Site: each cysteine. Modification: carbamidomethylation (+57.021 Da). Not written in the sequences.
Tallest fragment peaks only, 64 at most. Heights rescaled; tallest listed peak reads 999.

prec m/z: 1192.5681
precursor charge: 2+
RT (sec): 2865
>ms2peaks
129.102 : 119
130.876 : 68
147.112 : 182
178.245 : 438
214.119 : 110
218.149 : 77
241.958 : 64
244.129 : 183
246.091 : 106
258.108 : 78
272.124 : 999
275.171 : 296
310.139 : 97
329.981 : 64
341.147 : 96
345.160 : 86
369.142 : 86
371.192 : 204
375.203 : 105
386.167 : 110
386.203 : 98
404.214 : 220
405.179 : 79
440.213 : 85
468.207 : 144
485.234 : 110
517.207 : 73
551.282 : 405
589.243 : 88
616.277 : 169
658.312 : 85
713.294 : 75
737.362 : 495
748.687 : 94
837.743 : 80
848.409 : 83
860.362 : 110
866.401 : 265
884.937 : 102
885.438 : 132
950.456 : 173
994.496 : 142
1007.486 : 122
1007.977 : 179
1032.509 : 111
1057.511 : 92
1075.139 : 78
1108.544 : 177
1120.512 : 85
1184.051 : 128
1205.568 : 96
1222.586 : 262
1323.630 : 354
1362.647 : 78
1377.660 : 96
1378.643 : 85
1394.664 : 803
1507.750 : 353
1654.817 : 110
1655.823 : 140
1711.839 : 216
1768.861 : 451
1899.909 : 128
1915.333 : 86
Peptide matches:
- DGVVNMGGFIATNNKEWFEGAK - almost certain, 99%
Modifications: none | Theoretical neutral mass: 2383.1267 Da | Error: -2.1 ppm | Intensity explained: 78% | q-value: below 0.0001 | Precursor neutral mass: 2383.122 Da | Order not fixed by the main ion series: D1-V3
Identified fragments: 129.102 is y1-H2O, 147.112 is y1, 214.119 is internal VN, 218.149 is y2, 244.129 is a3, 246.091 is internal NM, 258.108 is internal EGA, 272.124 is b3, 275.171 is y3, 345.160 is internal VNM, 371.192 is b4, 375.203 is internal GGFI, 386.203 is y4-H2O, 404.214 is y4, 405.179 is internal FEGA, 468.207 is b5-NH3, 485.234 is b5, 551.282 is y5, 616.277 is b6, 713.294 is b8-NH3, 737.362 is y6, 860.362 is b9-NH3, 866.401 is y7, 884.937 is y16 2+, 885.438 is y16 2+ iso1, 950.456 is y17 2+, 994.496 is y8, 1007.486 is y18 2+, 1108.544 is y9, 1184.051 is precursor-NH3 2+, 1205.568 is y10-NH3, 1222.586 is y10, 1323.630 is y11, 1377.660 is y12-NH3, 1394.664 is y12, 1507.750 is y13, 1654.817 is y14, 1655.823 is y14 iso1, 1711.839 is y15, 1768.861 is y16, 1899.909 is y17

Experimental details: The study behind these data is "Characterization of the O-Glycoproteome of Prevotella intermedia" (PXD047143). Taxon: Prevotella intermedia ATCC 25611 = DSM 20706. The sample: strain: ATCC 25611. enzyme=trypsin. Data were collected on Orbitrap Fusion Lumos.